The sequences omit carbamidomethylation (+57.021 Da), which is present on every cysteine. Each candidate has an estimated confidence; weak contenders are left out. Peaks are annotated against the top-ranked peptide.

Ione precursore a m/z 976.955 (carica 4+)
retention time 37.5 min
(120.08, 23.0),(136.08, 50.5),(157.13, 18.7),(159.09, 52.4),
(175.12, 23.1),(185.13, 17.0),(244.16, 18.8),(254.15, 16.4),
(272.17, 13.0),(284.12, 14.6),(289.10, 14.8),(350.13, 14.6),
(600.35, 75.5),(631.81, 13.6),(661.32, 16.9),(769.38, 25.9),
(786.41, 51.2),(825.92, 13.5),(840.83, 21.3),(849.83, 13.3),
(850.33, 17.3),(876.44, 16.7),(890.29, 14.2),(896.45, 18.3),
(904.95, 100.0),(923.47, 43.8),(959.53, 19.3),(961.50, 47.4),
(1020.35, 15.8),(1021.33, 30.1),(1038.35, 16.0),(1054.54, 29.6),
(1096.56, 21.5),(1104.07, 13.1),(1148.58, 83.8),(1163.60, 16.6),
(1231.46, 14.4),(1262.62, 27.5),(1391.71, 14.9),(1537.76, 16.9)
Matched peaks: imm F = 120.08, imm Y = 136.08, imm W = 159.09, y(1) = 175.12, int(GEP) = 284.12, b(2) = 289.10, int(GYE) = 350.13, y(5) = 600.35, y(11)++ = 631.81, int(PLTGYE) = 661.32, y(13)++ = 769.38, y(7) = 786.41, y(14)++ = 825.92, b(14)-H2O++ = 840.83, b(14)++ = 849.83, b(14)++ isotope = 850.33, y(15)++ = 876.44, b(7)-NH3 = 890.29, y(16)-NH3++ = 896.45, y(16)++ = 904.95, y(8) = 923.47, y(17)++ = 961.50, b(8)-H2O = 1020.35, b(8)-NH3 = 1021.33, b(8) = 1038.35, y(18)++ = 1054.54, y(19)++ = 1104.07, y(10) = 1148.58, b(10)-NH3 = 1231.46, y(11) = 1262.62, y(13) = 1537.76
Possible sequences: {"QCFSSCHMPLTGYEVWLGTLFQNPQHGEPSLQR": 0.90}
Formula: C172H254N48O51S3
Calculated monoisotopic mass: 3903.7920 Da
Matched intensity: 86%
Bonds covered: 15 of 32
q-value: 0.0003
Protein match: Hepatocyte growth factor-like protein (MST1, P26927)
Protein positions: 522-554
Neutral mass: 3903.791 Da

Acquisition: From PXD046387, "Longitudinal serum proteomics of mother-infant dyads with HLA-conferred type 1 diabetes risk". Species sampled: Homo sapiens. Serum proteomes were profiled longitudinally in mother-infant dyads with HLA-conferred type 1 diabetes susceptibility, where infants were weaned to extensively hydrolyzed or regular infant formula. Maternal samples were taken in pregnancy, at delivery and postpartum, and infant samples from cord blood onward, to study feeding effects, dyad correlations and perinatal and age-related changes. Sample details: material: cord blood serum; clinical group: HLA-conferred type 1 diabetes risk; time: birth. Enzyme: trypsin. Recorded with HCD fragmentation (instrument: Q Exactive HF).